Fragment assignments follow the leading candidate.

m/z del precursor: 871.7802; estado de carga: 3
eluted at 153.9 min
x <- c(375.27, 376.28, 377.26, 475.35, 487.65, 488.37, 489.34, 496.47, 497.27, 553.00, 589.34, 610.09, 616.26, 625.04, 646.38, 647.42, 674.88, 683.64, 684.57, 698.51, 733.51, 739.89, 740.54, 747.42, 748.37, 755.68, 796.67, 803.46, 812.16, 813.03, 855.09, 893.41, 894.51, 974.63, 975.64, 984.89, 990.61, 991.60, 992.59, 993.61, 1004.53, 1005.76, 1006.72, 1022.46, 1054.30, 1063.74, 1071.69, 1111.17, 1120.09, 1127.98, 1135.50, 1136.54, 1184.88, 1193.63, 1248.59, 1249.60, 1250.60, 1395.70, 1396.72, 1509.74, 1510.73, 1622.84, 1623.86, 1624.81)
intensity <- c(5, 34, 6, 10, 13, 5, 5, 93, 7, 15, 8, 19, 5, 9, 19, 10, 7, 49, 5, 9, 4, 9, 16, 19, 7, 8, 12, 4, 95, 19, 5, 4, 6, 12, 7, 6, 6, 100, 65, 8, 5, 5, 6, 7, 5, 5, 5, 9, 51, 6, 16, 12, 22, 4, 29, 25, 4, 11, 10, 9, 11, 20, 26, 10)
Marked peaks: 376.28 y(1) +K[TMT6plex], 475.35 y(2) +V, 589.34 y(3) +N, 646.38 y(4) +G, 747.42 y(5) +T, 894.51 y(6) +F, 991.60 y(7) +P, 496.47 y(7)^2, 553.00 y(8)^2 +I, 610.09 y(9)^2 +N, 683.64 y(10)^2 +F, 739.89 y(11)^2 +L, 796.67 y(12)^2 +L, 893.41 b(8), 1022.46 b(9) +E, 1135.50 b(10) +L, 1248.59 b(11) +L, 625.04 b(11)^2, 1395.70 b(12) +F, 698.51 b(12)^2, 1509.74 b(13) +N, 1622.84 b(14) +I, 812.16 b(14)^2, 377.26 y(1)+i, 647.42 y(4)+i, 748.37 y(5)+i, 992.59 y(7)+i, 1136.54 b(10)+i, 1249.60 b(11)+i, 1396.72 b(12)+i
Best hit: FVESDADEELLFNIPFTGNVK[TMT6plex] [0.99]
Chemical formula: C117[13C]4H182N25[15N]O38
Theoretical neutral mass: 2612.3213 Da
Cleavages seen: 13 of 20
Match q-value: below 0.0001
From protein: PITH domain-containing protein 1 (PITHD1, Q9GZP4)
Order not shown by the fragments: F1-E8

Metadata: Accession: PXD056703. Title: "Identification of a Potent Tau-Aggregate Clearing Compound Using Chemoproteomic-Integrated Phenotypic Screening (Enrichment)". The sample comes from Homo sapiens. Conditions of this sample: strain: SH-SY5Y; material: cell lysate; extract: streptavidin enrichment of probe-labelled proteins. Protein cleavage by trypsin. The instrument in this experiment was Orbitrap Fusion Lumos; ions were fragmented by CID. Expect fragment mass errors of up to 0.5 m/z.